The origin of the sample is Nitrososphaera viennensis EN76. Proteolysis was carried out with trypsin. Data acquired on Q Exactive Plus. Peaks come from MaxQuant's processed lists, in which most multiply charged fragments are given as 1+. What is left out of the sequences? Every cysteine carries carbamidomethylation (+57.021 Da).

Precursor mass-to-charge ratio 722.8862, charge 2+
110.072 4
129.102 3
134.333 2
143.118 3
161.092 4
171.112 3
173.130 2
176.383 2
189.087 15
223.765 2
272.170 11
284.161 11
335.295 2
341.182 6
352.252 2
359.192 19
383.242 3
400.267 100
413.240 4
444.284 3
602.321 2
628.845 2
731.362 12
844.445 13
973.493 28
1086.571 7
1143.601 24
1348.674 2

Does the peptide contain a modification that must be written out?
None.

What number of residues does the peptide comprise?
13 residues.

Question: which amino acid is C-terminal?
It is lysine (K).

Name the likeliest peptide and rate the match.
- TSIGIELESDPRK	very high

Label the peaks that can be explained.
400.267 → y3
973.493 → y8
1143.601 → y10
359.192 → b4
189.087 → b2
844.445 → y7
731.362 → y6
284.161 → b3-H2O
1086.571 → y9
341.182 → b4-H2O
161.092 → a2
413.240 → int(IGIE)
129.102 → y1-H2O
383.242 → y3-NH3
143.118 → int(IG-CO)
171.112 → int(IG)
602.321 → y5
628.845 → y11++

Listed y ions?
y3, y5, y6, y7, y8, y9, y10 and y11.

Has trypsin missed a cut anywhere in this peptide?
Cleavage was missed after R12, for a total of 1.